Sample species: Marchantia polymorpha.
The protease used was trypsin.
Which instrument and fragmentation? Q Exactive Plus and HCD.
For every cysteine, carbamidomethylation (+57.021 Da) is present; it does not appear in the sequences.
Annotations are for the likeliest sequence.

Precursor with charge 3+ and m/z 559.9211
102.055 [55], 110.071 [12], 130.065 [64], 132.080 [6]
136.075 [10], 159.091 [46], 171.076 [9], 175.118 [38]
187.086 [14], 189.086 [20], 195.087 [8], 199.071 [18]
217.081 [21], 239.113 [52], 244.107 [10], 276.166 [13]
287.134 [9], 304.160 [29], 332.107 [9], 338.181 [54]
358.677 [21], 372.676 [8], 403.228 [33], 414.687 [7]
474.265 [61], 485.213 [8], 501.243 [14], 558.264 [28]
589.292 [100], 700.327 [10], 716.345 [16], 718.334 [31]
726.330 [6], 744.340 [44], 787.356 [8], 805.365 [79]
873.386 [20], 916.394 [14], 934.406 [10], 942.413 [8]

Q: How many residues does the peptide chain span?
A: A total of 14 residues.

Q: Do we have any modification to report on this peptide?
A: None.

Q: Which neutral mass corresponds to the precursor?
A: Mass (neutral) 1676.741 Da, computed as (m/z − 1.00728) × 3.

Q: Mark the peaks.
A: {"y1": 175.12, "y2": 304.16, "y3": 403.23, "y4": 474.27, "y5": 589.29, "y6": 718.33, "y7": 805.37, "y8": 934.41, "b2": 239.11, "b3": 338.18, "b4": 501.24, "b5": 558.26, "b6": 744.34, "b6²⁺": 372.68, "b7": 873.39, "y2-NH3": 287.13, "y6-H2O": 700.33, "y7-H2O": 787.36, "y8-H2O": 916.39, "b6-H2O": 726.33, "b8-H2O": 942.41, "a6": 716.35, "internal ES-CO": 189.09, "internal ES-H2O": 199.07, "internal ES": 217.08, "internal GW": 244.11, "internal SED": 332.11, "immonium E": 102.06, "immonium H": 110.07, "immonium Y": 136.08, "immonium W": 159.09}

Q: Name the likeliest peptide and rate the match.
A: THVYGWESEDAVER (high, 99%)